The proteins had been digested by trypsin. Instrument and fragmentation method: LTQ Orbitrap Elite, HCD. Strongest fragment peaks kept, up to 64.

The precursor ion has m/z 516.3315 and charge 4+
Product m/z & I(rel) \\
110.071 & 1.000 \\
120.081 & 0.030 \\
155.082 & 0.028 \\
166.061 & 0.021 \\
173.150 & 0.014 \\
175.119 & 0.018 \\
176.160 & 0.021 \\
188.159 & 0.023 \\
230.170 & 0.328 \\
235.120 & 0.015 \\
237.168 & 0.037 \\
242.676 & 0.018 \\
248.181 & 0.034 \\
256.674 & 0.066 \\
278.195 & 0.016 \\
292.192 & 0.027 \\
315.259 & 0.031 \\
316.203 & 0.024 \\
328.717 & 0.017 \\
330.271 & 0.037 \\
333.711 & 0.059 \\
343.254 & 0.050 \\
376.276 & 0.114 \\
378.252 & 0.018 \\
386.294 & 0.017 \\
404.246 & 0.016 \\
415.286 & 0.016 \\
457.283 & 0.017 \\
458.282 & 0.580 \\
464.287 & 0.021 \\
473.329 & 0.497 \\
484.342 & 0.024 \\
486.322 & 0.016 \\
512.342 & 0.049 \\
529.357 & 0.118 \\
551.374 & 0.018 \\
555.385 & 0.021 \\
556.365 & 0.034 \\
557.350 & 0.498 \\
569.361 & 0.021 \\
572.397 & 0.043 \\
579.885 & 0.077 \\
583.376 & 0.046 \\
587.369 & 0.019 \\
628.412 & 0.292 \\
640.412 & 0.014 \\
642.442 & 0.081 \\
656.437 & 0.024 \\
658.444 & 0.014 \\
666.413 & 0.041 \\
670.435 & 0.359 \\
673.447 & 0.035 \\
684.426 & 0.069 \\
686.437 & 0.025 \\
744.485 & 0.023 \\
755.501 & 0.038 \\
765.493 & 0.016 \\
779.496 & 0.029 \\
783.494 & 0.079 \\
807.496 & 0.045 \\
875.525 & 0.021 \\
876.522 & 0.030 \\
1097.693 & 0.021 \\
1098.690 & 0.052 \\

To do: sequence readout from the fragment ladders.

Neutral mass 2061.297 Da (precursor m/z 516.3315, 4+).

y series read C-terminus first; origin at water plus a proton (19.018):
y1 376.276: +357.258 = K(+229.16)
y2 473.329: +97.053 = P
y3 572.397: +99.068 = V
y4 673.447: +101.050 = T
y5 744.485: +71.038 = A
Gap from the last y ion to MH+: 1317.82 = a stretch of undetermined residues

b series, reading in from the N-terminus, initial value a proton (1.007):
b1 343.254: +342.247 = L/I with the terminal +229.16
b2 458.282: +115.028 = D
b3 557.350: +99.068 = V
b4 670.435: +113.085 = L/I
b5 807.496: +137.061 = H

Between the cleavages of b 807.496 and y 744.485, by the precursor mass: 511.33 = a stretch of undetermined residues

These singly charged ions give only part of the sequence: (tmt)-LDVLH(511.33 Da)ATVPK(tmt). I and L are not distinguished.

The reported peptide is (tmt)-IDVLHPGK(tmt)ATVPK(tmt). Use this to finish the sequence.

511.33: PGK(tmt), 511.332 by calculation
Calculated mass 2061.292 Da; observed 2061.297 Da.

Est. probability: 99%
Fragment annotation: imm H (110.07); int PG (155.08); cleaved tag (230.17); int HP (235.12); y2^2 (237.17); a1 (315.26); y4-NH3^2 (328.72); b1 (343.25); y1 (376.28); b5^2 (404.25); int GK(tmt) (415.29); b2 (458.28); y2 (473.33); int GK(tmt)A (486.32); int PGK(tmt) (512.34); a3 (529.36); y6^2 (551.37); b3 (557.35); y3 (572.40); y7^2 (579.89); int PGK(tmt)A (583.38); int GK(tmt)AT (587.37); y8^2 (628.41); a4 (642.44); b4 (670.44); y4 (673.45); int PGK(tmt)AT (684.43); b9-H2O^2 (686.44); y5 (744.49); a5 (779.50); int PGK(tmt)ATV (783.49); b5 (807.50)